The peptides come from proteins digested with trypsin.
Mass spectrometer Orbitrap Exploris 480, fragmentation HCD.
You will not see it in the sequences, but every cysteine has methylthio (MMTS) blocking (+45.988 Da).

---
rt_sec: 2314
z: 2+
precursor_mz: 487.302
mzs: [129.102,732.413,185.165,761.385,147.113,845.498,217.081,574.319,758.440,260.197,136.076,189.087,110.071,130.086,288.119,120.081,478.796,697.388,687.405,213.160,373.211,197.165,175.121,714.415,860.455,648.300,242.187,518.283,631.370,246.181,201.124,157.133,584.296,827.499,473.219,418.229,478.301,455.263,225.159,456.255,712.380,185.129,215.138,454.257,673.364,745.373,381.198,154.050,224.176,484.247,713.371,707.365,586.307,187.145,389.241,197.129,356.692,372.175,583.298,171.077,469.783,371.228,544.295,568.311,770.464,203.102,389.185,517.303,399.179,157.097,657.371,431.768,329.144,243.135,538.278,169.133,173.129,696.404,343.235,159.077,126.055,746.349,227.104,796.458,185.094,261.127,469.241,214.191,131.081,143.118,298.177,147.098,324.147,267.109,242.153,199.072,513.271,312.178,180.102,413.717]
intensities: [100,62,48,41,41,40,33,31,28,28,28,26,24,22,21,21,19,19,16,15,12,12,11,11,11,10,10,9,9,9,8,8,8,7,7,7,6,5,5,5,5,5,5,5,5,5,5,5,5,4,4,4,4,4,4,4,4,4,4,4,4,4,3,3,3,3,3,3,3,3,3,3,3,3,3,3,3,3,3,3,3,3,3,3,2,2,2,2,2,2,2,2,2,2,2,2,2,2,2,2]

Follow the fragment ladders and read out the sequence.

Neutral precursor mass: 972.589 Da, from m/z 487.302 at charge 2+.

Here is the y series, read from the C-terminus and starting from water plus a proton (19.018):
y1 147.113: +128.095 = K
y2 260.197: +113.084 = L/I
y3 389.241: +129.044 = E
y4 518.283: +129.042 = E
y5 631.370: +113.087 = L/I
y6 732.413: +101.043 = T
y7 845.498: +113.085 = L/I
Last y ion to MH+: 128.10 = K

Start at 1.007 (a proton) and follow the b series from the N-terminus:
b2 242.187: +241.180 = maybe K + L/I; order not shown
b3 343.235: +101.048 = T
b? 714.415: +371.180 = unidentified residues
b? 827.499: +113.084 = L/I
The whole peptide (MH+ - H2O) lies 128.09 above the last b ion, matching K

Peptide: KLTIEELK | calculated mass: 972.586 Da. The ladders do not distinguish L from I.

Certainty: 99%
Peak labels:
129.102: y1-18
732.413: y6
147.113: y1
845.498: y7
260.197: y2
130.086: y1-17
478.796: precursor-17(2+)
697.388: b6-17
714.415: b6
242.187: b2
518.283: y4
631.370: y5
827.499: b7
478.301: precursor-18(2+)
225.159: b2-17
224.176: b2-18
389.241: y3
372.175: int(IEE)
371.228: y3-18
696.404: b6-18
343.235: b3
214.191: a2